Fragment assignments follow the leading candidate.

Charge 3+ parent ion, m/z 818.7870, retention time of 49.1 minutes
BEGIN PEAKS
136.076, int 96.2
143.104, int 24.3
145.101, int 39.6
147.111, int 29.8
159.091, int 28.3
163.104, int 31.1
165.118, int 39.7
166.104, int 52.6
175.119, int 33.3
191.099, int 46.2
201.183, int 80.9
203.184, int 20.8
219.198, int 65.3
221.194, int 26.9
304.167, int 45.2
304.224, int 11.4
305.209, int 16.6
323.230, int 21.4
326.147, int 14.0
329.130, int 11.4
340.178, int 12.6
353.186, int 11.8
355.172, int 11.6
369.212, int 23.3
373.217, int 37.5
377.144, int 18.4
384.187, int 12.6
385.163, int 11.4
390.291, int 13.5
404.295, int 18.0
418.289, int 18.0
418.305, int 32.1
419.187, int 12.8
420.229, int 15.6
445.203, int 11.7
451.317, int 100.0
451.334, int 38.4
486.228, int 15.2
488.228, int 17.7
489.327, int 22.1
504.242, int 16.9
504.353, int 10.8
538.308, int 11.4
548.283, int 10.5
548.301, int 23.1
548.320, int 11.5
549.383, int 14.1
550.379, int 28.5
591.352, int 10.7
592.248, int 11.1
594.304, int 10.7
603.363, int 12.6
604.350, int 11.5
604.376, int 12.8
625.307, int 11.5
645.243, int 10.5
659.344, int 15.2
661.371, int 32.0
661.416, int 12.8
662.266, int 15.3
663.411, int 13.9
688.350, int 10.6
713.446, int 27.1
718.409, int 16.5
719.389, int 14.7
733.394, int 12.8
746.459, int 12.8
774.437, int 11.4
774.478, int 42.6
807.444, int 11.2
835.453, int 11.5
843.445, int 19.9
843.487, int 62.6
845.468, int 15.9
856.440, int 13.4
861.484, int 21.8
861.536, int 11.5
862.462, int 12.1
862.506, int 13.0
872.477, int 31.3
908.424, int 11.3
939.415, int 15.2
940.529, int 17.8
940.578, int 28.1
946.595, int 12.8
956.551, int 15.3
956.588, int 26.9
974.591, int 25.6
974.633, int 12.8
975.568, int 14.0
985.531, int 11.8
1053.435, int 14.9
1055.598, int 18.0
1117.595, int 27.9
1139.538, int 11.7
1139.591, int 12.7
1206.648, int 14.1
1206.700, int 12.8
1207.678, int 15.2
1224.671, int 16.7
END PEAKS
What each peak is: y1 +K[iTRAQ8plex] 451.317, y2 +V 550.379, y3 +Y 713.446, y7 1117.595, y9^2 +SI 659.344, b1 +[iTRAQ8plex]-L 418.289, b2 +A 489.327, b3 +D 604.350, b4 +G 661.371, b5 +I 774.478, b6 +S 861.484, b7 +L 974.591, b9 +YS 1224.671, b6-H2O 843.487, b7-H2O 956.588, b9-H2O 1206.648, a1 390.291, a5 746.459, imm(Y) 136.076, cleaved tag 305.209
Putative IDs:
1. [iTRAQ8plex]-LADGISLYSIGTDMYVK[iTRAQ8plex]: secure
Modified residues: an iTRAQ 8-plex tag on the N-terminus and an iTRAQ 8-plex tag on K17 | Chemical formula: C97[13C]14H180N24[15N]2O33S | Calculated monoisotopic mass: 2453.3337 Da | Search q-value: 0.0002 | Source protein: DEAD-box ATP-dependent RNA helicase 53 (Ahy_A07g031452, A0A445C3Y5) | Observed mass: 2453.339 Da | Order not fixed by the main ion series: G11-M14

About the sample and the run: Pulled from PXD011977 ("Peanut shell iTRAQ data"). The sample comes from Arachis hypogaea. Sample conditions: run type: fraction series; material: shell; extract: high-pH reversed-phase peptide fraction; itraq channels: mixed treatment conditions. Proteins were digested with trypsin. Which instrument? TripleTOF 5600.